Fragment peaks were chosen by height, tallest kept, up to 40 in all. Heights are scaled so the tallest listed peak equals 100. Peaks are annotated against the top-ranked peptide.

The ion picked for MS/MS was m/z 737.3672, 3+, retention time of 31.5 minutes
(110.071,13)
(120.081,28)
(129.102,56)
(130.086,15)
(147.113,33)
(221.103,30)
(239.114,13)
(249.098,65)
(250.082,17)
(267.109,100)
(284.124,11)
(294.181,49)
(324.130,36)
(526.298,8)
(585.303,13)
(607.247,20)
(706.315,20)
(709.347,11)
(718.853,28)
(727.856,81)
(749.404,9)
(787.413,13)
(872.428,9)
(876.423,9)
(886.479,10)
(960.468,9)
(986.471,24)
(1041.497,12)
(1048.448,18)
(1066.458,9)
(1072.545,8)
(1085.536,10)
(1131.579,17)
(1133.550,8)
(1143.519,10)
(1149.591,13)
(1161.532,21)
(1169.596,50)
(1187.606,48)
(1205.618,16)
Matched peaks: y1 147.11, y4 526.30, y7 872.43, y8 986.47, y9 1085.54, y17²⁺ 1041.50, y1-H2O 129.10, y1-NH3 130.09, b8-H2O 960.47, imm(H) 110.07, imm(F) 120.08
Possible sequences:
- KYSEIKNDFVNNMTHELK [0.90]
Error: -1.8 ppm
Matched intensity: 22%
Cleavages seen: 6 of 17
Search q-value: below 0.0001
Measured neutral mass: 2209.080 Da
Residues the ladder does not order: Y2-F9, N12-T14, H15-L17

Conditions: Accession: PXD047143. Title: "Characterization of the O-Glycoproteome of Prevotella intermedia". Organism of origin: Prevotella intermedia ATCC 25611 = DSM 20706. Conditions of this sample: strain: ATCC 25611. Proteolysis was carried out with trypsin. Which instrument? Orbitrap Fusion Lumos.